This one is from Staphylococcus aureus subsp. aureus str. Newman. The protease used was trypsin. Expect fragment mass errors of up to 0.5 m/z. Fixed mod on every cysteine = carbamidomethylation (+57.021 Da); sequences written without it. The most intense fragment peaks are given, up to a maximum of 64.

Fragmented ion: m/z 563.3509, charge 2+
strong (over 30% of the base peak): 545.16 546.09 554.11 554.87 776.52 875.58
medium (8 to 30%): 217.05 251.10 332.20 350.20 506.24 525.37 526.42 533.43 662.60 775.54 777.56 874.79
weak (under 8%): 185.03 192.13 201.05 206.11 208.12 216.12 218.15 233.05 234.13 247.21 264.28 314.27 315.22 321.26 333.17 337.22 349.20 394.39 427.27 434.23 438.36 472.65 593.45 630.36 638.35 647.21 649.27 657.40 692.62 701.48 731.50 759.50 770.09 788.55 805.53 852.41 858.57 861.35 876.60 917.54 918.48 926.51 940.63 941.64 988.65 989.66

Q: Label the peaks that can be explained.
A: 185.03 = y1 +R[Label:13C(6)15N(4)] | 321.26 = y2 +K[Label:13C(6)15N(2)] | 434.23 = y3 +I | 533.43 = y4 +V | 662.60 = y5 +E | 776.52 = y6 +N | 875.58 = y7 +V | 438.36 = y7^2+ | 506.24 = y8^2+ +K[Label:13C(6)15N(2)] | 251.10 = b2 +NK[Label:13C(6)15N(2)] | 350.20 = b3 +V | 593.45 = b5 +NE | 805.53 = b7 +VI | 941.64 = b8 +K[Label:13C(6)15N(2)] | 759.50 = y6-NH3 | 234.13 = b2-NH3 | 332.20 = b3-H2O | 788.55 = b7-NH3 | 554.11 = parent-H2O^2+ | 777.56 = y6 iso1 | 876.60 = y7 iso1

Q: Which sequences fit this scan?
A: NK[Label:13C(6)15N(2)]VNEVIK[Label:13C(6)15N(2)]R[Label:13C(6)15N(4)] (high, 98%)

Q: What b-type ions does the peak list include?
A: b2, b3, b5, b7 and b8.